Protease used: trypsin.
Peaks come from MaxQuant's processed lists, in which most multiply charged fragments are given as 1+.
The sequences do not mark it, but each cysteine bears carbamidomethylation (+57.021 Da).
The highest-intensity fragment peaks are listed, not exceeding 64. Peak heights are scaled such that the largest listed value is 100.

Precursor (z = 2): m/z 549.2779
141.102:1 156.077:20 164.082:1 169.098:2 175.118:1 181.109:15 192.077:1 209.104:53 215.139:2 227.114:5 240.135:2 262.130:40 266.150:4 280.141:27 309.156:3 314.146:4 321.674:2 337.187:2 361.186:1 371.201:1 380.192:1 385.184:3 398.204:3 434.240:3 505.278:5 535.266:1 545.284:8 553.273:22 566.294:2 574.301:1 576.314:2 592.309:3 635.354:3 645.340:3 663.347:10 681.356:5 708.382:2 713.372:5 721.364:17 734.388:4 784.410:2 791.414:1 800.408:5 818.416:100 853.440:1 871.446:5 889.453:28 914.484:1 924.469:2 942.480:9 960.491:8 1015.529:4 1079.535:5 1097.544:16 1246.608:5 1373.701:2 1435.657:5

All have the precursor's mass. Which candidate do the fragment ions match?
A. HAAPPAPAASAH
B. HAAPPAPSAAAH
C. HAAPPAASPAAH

Answer: A

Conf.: very high
Identified fragments:
141.10,AP-CO internal
156.08,y1
169.10,AP internal
181.11,a2
209.10,b2
227.11,y2
240.14,AAP internal
262.13,b3-H2O
266.15,APP internal
280.14,b3
314.15,y3
321.67,b7(2+)
337.19,AAPP internal
361.19,y8(2+)
385.18,y4
398.20,PAASA internal
434.24,PPAPA internal
505.28,PPAPAA internal
535.27,y6-H2O
545.28,b6
553.27,y6
713.37,b8
721.36,y8
784.41,b9
800.41,y9-H2O
818.42,y9
853.44,b10-H2O
871.45,b10
889.45,y10
914.48,a11
924.47,b11-H2O
942.48,b11
960.49,y11
1097.54,parent